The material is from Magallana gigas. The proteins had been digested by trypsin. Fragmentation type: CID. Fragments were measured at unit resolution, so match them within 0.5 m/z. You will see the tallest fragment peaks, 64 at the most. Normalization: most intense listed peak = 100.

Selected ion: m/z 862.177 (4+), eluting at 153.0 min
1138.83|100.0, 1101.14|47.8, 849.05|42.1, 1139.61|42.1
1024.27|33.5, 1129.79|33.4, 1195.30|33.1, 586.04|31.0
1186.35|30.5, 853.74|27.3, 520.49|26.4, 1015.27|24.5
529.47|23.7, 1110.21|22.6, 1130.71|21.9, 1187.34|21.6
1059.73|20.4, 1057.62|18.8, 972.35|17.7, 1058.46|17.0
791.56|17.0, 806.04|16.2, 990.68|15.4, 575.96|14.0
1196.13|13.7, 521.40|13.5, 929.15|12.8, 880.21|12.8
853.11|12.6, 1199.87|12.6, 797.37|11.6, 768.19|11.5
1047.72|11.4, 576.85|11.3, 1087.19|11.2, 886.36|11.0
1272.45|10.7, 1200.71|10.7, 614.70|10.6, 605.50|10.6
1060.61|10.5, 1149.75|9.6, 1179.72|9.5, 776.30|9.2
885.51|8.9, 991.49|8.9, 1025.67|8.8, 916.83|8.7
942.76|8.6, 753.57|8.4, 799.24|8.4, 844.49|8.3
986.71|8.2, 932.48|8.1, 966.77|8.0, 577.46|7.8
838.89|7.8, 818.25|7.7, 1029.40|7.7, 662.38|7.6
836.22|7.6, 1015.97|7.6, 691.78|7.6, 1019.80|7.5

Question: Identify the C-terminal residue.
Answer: K, lysine.

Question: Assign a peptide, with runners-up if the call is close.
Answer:
* LRNEPFQTALGTADVQAVC[Carbamidomethyl]NVLKEEEEQEK, probability 99%

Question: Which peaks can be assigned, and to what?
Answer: 529.47 (b9^2), 586.04 (b10^2), 662.38 (y5), 853.11 (y14^2), 885.51 (b7), 916.83 (y15^2), 966.77 (y16^2), 1024.27 (y17^2), 1029.40 (a9), 1057.62 (b9), 1059.73 (y18^2 or y28^3), 1110.21 (y19^2), 1138.83 (y20^2), 1195.30 (y21^2), 1199.87 (b22^2)

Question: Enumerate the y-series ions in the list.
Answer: y5, y14, y15, y16, y17, y19, y20 and y21.

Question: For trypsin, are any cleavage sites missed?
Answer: Cleavage was missed after R2 and K23, for a total of 2.

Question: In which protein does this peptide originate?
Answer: UspA domain-containing protein (A0A8W8M2T9), residues 45 to 74; it is shared, with other genes numbering 1.